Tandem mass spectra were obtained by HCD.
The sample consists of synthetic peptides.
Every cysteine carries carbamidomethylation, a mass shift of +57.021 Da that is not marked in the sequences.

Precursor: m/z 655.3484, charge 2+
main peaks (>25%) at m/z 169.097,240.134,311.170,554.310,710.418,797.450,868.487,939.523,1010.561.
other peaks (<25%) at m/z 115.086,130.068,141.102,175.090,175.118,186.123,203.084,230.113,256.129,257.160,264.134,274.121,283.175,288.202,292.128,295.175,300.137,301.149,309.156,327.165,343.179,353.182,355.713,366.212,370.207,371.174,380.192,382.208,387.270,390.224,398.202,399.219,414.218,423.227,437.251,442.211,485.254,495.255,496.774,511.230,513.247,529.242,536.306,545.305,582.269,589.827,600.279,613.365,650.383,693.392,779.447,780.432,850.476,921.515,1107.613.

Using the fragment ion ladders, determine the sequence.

The precursor, m/z 655.3484 with charge state 2+, has neutral mass 1308.682 Da.

With water plus a proton (19.018) as the starting point, the y ladder from the C-terminus reads:
y1 175.118: +156.100 = R
y2 288.202: +113.084 = L/I
y3 387.270: +99.068 = V
y5 613.365: +226.095 = a gap (could be E + P, in either order)
y6 710.418: +97.053 = P
y7 797.450: +87.032 = S
y8 868.487: +71.037 = A
y9 939.523: +71.036 = A
y10 1010.561: +71.038 = A
y11 1107.613: +97.052 = P
Beyond the last y ion, up to the whole peptide (MH+): 202.08 = a gap (could be A + M, or D + S, or T + T, in either order)

We read the b series from the N-terminus, starting from a proton (1.007):
b2 203.084: +202.077 = a gap (could be A + M, or D + S, or T + T, in either order)
b3 300.137: +97.053 = P
b4 371.174: +71.037 = A
b5 442.211: +71.037 = A
b6 513.247: +71.036 = A
b7 600.279: +87.032 = S

What the steps support is <gap 202.077>PAAASP<gap 226.095>VLR; they leave the rest open. L = Leu or Ile.

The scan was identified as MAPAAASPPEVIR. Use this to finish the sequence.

- MA: calculated 202.078, observed 202.077
- PE: calculated 226.095, observed 226.095
The peptide's calculated mass is 1308.686 Da.

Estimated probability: 99%
Annotated peaks: 175.118 y1, 288.202 y2, 387.270 y3, 613.365 y5, 710.418 y6, 355.713 y6 2+, 797.450 y7, 868.487 y8, 939.523 y9, 1010.561 y10, 1107.613 y11, 554.310 y11 2+, 589.827 y12 2+, 203.084 b2, 300.137 b3, 371.174 b4, 442.211 b5, 513.247 b6, 600.279 b7, 693.392 y6-NH3, 390.224 y7-H2O 2+, 850.476 y8-H2O, 921.515 y9-H2O, 496.774 y10-H2O 2+, 545.305 y11-H2O 2+, 582.269 b7-H2O, 175.090 a2, 343.179 a4, 414.218 a5, 485.254 a6, 141.102 int AP-CO, 169.097 int AP, 230.113 int AAS, 240.134 int APA, 256.129 int ASP, 301.149 int AAAS, 311.170 int APAA, 327.165 int AASP, 353.182 int ASPP, 398.202 int PAAAS, 495.255 int PAAASP, 536.306 int PPEVI